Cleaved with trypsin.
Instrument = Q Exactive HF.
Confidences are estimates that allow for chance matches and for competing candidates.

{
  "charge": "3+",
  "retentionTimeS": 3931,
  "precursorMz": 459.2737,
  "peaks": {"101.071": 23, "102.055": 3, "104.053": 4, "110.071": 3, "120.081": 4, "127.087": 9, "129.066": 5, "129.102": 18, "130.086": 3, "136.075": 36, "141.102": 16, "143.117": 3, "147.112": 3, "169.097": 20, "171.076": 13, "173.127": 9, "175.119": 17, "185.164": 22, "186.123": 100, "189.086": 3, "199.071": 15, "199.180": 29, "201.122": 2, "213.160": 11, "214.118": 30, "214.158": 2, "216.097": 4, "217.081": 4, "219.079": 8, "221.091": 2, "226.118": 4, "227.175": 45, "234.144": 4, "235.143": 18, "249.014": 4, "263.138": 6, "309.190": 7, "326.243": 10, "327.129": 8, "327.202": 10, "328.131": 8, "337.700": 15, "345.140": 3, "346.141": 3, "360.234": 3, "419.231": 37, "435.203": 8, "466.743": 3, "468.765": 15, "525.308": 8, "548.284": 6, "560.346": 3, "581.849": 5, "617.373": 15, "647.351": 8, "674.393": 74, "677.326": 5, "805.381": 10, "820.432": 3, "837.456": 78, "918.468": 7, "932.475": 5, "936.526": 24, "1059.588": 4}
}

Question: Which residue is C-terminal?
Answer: It is arginine (R).

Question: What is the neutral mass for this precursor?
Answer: That works out to 1374.799 Da: (m/z − 1.00728) × 3.

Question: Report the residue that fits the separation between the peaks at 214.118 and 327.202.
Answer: Observed 113.084, residue mass 113.084, matched to leucine or isoleucine (L/I).

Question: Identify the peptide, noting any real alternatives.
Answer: NVLLVYGGGSIKR (confidence 99%)

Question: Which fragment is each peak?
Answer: y1 (175.119), y5 (560.346), y6 (617.373), y6^2+ (309.190), y7 (674.393), y7^2+ (337.700), y8 (837.456), y8^2+ (419.231), y9 (936.526), y9^2+ (468.765), y10^2+ (525.308), y11^2+ (581.849), b2 (214.118), b3 (327.202), y8-17 (820.432), a2 (186.123), SI-28 internal (173.127), VL-28 internal (185.164), LL-28 internal (199.180), SI internal (201.122), VL internal (213.160), YG internal (221.091), LL internal (227.175), VY-28 internal (235.143), VY internal (263.138), VLL internal (326.243), Y immonium (136.075)
Probably co-isolated: TDDKIQELMER [z=3] - b2 (217.081), y3 (435.203), y4 (548.284), y5 (677.326), y6 (805.381), y7 (918.468)